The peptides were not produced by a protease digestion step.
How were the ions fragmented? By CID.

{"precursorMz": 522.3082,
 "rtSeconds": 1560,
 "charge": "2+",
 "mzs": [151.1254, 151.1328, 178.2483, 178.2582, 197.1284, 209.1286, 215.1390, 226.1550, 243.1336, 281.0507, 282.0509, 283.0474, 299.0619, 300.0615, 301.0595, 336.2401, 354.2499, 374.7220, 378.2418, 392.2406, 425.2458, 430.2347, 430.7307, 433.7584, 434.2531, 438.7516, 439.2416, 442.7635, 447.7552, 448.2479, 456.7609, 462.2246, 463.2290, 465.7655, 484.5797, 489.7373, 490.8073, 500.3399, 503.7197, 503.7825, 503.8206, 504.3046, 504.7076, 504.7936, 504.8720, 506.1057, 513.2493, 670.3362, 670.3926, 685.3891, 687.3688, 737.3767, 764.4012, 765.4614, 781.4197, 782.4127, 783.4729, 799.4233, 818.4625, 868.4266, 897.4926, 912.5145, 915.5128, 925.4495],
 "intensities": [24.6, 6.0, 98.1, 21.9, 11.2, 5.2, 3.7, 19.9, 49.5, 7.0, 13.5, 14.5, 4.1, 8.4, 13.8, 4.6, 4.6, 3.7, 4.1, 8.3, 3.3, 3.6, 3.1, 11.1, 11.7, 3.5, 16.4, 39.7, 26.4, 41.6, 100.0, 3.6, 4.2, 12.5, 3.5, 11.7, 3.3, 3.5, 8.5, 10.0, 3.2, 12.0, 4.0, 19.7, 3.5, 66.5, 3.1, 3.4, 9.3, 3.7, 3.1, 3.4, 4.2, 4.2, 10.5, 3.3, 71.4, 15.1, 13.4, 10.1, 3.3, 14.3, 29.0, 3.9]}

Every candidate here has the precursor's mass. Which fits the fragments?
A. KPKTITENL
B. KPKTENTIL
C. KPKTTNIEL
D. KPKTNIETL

C, i.e. KPKTTNIEL.

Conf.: 99%
Fragment matches: 209.13 -> b2-NH3; 226.16 -> b2; 243.13 -> y2-H2O; 336.24 -> b3-H2O; 354.25 -> b3; 392.24 -> b7^2; 447.76 -> b8-H2O^2; 448.25 -> b8-NH3^2; 456.76 -> b8^2; 670.39 -> b6; 765.46 -> b7-H2O; 783.47 -> b7; 818.46 -> y7; 912.51 -> b8; 915.51 -> y8